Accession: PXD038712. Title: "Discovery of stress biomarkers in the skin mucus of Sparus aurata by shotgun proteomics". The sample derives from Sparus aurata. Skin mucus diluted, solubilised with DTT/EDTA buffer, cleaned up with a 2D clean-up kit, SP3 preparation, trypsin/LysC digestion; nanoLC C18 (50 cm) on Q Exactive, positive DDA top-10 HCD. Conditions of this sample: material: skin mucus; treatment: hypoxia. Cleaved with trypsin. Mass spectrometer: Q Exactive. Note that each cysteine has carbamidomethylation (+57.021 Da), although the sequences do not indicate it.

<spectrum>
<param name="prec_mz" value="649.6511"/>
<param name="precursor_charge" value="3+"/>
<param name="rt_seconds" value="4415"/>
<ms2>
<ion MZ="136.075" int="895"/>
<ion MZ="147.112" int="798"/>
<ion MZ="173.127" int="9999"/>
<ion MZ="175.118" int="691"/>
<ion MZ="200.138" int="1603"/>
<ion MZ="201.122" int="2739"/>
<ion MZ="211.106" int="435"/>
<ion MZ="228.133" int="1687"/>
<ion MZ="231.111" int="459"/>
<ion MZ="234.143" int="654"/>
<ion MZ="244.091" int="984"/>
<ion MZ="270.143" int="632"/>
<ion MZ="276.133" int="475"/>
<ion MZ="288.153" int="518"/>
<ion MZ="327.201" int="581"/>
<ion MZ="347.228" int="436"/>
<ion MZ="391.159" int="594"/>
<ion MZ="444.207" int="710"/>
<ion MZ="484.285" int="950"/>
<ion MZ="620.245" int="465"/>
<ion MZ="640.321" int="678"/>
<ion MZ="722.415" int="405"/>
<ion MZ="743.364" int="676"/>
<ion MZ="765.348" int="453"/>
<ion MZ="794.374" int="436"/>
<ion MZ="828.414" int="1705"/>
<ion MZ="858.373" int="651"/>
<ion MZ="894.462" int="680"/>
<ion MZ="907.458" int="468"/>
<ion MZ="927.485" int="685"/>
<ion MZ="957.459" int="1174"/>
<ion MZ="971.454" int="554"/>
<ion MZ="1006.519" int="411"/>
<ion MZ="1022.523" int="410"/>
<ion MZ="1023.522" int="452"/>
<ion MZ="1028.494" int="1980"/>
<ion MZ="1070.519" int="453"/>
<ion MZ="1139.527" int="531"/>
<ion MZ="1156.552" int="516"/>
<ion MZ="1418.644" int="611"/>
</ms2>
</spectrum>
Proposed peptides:
1. TVSLQDFQAEGSAEHLSK: very high, 99%
Modified residues: none
Molecular formula: C83H131N23O31
Error: -3.4 ppm
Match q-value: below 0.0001
Source protein: G kinase anchoring protein 1 (GKAP1, A0A671V6F0)
Taxon: Sparus aurata
Precursor neutral mass: 1945.931 Da
Stretches of unproven order: T1-V2, L4-Q5, D6-F7, G11-E14
Fragment ions:
- 147.11: y1 +K
- 234.14: y2 +S
- 347.23: y3 +L
- 484.29: y4 +H
- 828.41: y8
- 957.46: y9 +E
- 1028.49: y10 +A
- 1156.55: y11 +Q
- 1418.64: y13 +DF
- 201.12: b2 +TV
- 288.15: b3 +S
- 1139.53: y11-NH3
- 765.35: y14-NH3^2
- 270.14: b3-H2O
- 173.13: a2
- 244.09: internal-QD
- 276.13: internal-FQ
- 391.16: internal-QDF
- 444.21: internal-SLQD